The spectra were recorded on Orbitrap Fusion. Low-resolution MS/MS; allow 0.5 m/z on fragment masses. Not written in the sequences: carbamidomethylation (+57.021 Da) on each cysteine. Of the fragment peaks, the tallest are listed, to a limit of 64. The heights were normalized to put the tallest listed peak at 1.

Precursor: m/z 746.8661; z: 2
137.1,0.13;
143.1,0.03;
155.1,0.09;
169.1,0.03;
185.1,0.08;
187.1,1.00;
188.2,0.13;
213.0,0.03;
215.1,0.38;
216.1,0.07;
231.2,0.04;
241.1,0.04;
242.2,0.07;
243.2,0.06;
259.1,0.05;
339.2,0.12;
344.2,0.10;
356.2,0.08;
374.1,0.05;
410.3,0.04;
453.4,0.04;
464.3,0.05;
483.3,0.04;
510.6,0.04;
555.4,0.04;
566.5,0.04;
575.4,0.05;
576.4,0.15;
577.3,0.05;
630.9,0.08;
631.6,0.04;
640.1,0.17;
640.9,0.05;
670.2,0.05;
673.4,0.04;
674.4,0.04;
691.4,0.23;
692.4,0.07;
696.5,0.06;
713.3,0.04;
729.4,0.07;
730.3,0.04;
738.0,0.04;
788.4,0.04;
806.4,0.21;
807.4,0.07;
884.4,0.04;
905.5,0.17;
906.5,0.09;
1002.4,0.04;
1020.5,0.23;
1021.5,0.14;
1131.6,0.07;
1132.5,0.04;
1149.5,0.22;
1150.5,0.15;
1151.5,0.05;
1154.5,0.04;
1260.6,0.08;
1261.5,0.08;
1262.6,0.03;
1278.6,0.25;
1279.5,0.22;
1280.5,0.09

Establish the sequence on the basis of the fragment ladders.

The precursor m/z of 746.8661 at charge 2+ translates to a neutral mass of 1491.718 Da.

y series, C-terminal end first, starting from the mass of water plus a proton (19.018):
y ion 155.1: +136.1 = residues left unassigned
y ion 242.2: +87.1 = S
y ion 339.2: +97.0 = P
y ion 410.3: +71.1 = A
y ion 576.4: +166.1 = residues left unassigned
y ion 691.4: +115.0 = D
y ion 806.4: +115.0 = D
y ion 905.5: +99.1 = V
y ion 1020.5: +115.0 = D
y ion 1149.5: +129.0 = E
y ion 1278.6: +129.1 = E
The gap from the last y ion to the whole peptide (MH+) is 214.1, which corresponds to perhaps D + V, or L/I + T (order unknown)

Series: b; read from: N-terminus; start: a proton (1.007):
b2 215.1: +214.1 = perhaps D + V, or L/I + T (order unknown)
b3 344.2: +129.1 = E
b ion 1154.5: +810.3 = residues left unassigned
Delta (MH+ - H2O - last b): 320.2 = perhaps C(+57.02) + C(+57.02)

Together the steps give <214.1>EEDVDD<166.1>APS<136.1>, with each open stretch written as its mass.

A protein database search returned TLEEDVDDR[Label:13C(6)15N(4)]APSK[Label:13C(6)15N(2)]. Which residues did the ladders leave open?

214.1: TL, 214.132 by calculation
166.1: R[Label:13C(6)15N(4)], 166.109 by calculation
136.1: K[Label:13C(6)15N(2)], 136.109 by calculation
Calculated mass 1491.717 Da; observed 1491.718 Da.

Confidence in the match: near certain
Fragment annotation:
y1-18	137.1
y1	155.1
a2	187.1
b2	215.1
y2	242.2
y3	339.2
b3	344.2
y4	410.3
y8^2	453.4
y10^2	575.4
y5	576.4
y5+i	577.3
y11^2	640.1
y6-18	673.4
y6	691.4
y6+i	692.4
y12^2	696.5
p-18^2	738.0
y7-18	788.4
y7	806.4
y7+i	807.4
y8	905.5
y8+i	906.5
y9-18	1002.4
y9	1020.5
y9+i	1021.5
y10-18	1131.6
y10	1149.5
y10+i	1150.5
b10	1154.5
y11-18	1260.6
y11-17	1261.5
y11-17+i	1262.6
y11	1278.6
y11+i	1279.5